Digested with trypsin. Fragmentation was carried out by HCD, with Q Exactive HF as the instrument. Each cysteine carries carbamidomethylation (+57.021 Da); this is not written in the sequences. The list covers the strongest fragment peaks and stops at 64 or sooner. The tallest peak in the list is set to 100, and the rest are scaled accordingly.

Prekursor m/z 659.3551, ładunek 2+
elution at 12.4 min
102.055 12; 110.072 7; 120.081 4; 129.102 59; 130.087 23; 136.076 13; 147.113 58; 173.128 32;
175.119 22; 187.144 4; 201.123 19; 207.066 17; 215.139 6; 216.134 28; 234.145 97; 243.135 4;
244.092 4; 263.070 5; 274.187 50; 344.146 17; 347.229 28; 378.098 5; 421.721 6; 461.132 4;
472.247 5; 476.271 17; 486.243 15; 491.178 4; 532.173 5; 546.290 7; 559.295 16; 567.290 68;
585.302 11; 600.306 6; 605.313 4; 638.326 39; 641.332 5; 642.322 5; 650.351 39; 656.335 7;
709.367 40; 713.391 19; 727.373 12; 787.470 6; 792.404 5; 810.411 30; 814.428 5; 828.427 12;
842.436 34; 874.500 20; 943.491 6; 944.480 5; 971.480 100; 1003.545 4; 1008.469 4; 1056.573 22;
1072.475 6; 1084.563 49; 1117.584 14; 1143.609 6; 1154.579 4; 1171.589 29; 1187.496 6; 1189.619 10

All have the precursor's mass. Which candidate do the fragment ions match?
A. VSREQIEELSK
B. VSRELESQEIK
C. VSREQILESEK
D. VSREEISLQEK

A

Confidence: almost certain
Peak annotations: 147.113 y1; 234.145 y2; 347.229 y3; 476.271 y4; 605.313 y5; 472.247 b4; 600.306 b5; 713.391 b6; 842.436 b7; 421.721 b7^2; 971.480 b8; 486.243 b8^2; 1084.563 b9; 1171.589 b10; 129.102 y1-18; 130.087 y1-17; 216.134 y2-18; 1056.573 a9; 650.351 prec-18^2; 173.128 internal LS-28; 201.123 internal LS; 215.139 internal IE-28; 243.135 internal IE; 102.055 imm. E